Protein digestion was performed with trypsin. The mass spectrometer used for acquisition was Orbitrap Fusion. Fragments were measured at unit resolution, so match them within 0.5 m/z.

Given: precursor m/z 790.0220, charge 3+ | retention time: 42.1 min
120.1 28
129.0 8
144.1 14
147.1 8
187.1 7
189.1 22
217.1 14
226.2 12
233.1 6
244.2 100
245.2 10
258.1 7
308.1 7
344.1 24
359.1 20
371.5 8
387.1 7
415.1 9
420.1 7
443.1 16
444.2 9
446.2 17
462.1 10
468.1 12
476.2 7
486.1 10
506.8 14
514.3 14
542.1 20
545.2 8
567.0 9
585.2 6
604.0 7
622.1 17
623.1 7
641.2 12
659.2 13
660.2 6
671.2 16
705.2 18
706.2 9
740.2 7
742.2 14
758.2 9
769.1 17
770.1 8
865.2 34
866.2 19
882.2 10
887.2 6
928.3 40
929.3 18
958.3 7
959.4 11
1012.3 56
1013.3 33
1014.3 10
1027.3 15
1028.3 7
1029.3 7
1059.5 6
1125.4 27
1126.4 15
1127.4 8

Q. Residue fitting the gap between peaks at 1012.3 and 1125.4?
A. A residue mass of 113.1, that of leucine or isoleucine (L/I), matches the observed gap of 113.1.

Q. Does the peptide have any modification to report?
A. Yes, it is modified: carbamidomethylation on C15 and carbamidomethylation on C16.

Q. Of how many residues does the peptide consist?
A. A total of 21 residues.

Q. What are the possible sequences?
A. DTPMDVVEAADVIFC(cam)C(cam)VSDPK (prob. 99%)

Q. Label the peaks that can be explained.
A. 147.1 y1; 244.2 y2; 359.1 y3; 446.2 y4; 545.2 y5; 705.2 y6; 865.2 y7; 1012.3 y8; 1125.4 y9; 217.1 b2; 659.2 b6; 758.2 b7; 887.2 b8; 958.3 b9; 1029.3 b10; 622.1 b12^2+; 129.0 y1-H2O; 226.2 y2-H2O; 542.1 b5-H2O; 641.2 b6-H2O; 740.2 b7-H2O; 189.1 a2; 120.1 Imm-F; 660.2 b6 iso1; 706.2 y6 iso1; 866.2 y7 iso1; 1013.3 y8 iso1

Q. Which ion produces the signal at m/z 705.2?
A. The signal at m/z 705.2 is annotated y6: the last 6 residues (CVSDPK), charge 1+.